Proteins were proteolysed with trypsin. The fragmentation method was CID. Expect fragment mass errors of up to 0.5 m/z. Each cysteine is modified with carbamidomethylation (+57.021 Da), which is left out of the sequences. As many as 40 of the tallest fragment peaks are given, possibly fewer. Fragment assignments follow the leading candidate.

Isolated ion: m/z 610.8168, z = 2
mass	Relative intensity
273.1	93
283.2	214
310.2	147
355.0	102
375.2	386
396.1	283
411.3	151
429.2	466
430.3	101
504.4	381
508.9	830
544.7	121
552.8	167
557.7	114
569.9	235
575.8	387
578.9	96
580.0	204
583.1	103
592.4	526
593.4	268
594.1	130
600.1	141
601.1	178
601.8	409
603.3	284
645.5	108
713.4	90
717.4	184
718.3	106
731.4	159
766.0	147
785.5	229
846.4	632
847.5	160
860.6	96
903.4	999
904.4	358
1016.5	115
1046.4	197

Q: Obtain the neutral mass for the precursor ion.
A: It comes to 1219.619 Da, via (m/z − 1.00728) × 2.

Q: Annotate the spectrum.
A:
- y4, 504.4
- y5 +V, 603.3
- y6 +Q, 731.4
- y7 +D, 846.4
- y8 +G, 903.4
- y9 +I, 1016.5
- y9++, 508.9
- b7, 717.4
- b10 +ESI, 1046.4
- y6-H2O, 713.4
- y3 or b4, 375.2
- precursor-H2O++, 601.8
- b7 isotope, 718.3
- y7 isotope, 847.5
- y8 isotope, 904.4

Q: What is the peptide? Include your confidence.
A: GFIGDQVESIR (confidence 0.99)

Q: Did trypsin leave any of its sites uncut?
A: No.

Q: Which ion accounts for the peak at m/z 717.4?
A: m/z 717.4 is labelled b7, which refers to the first 7 residues (GFIGDQV), charge 1+.

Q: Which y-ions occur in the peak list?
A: y4, y5, y6, y7, y8 and y9.